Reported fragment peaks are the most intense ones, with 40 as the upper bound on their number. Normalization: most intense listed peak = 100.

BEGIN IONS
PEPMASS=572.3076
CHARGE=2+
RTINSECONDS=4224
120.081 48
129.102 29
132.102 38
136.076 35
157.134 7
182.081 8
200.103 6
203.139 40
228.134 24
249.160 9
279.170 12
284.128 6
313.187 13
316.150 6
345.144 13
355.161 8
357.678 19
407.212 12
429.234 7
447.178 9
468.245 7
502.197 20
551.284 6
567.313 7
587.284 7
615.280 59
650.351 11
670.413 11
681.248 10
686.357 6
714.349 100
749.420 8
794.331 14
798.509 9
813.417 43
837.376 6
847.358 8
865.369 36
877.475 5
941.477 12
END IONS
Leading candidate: M[Oxidation]PEQIVVQAL [very high]
Mass error: +0.1 ppm
Intensity explained: 57%
Backbone bonds with an ion: 6 of 9
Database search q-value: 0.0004
From protein: Cohesin subunit SA-1 (STAG1, Q8WVM7)
Position in protein: 729-738
Organism: Homo sapiens
Observed mass: 1142.601 Da
Marked peaks:
* 132.102 = y1
* 200.103 = int QA
* 203.139 = y2
* 228.134 = int VQ
* 313.187 = y3-H2O
* 355.161 = int PEQ
* 468.245 = int PEQI
* 502.197 = b4
* 551.284 = b5-CH4SO
* 567.313 = int PEQIV
* 587.284 = a5
* 615.280 = b5
* 650.351 = b6-CH4SO
* 686.357 = a6
* 714.349 = b6
* 749.420 = b7-CH4SO
* 813.417 = b7
* 877.475 = b8-CH4SO
* 941.477 = b8

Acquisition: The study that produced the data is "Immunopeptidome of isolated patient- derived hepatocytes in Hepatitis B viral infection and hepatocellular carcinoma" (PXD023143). The sample originates from Homo sapiens. Sample conditions: extract: HLA-I bound peptides (immunoprecipitation). No digest: the peptides were measured without adding a protease. The mass spectrometer used was Orbitrap Fusion Lumos, with HCD as the fragmentation method.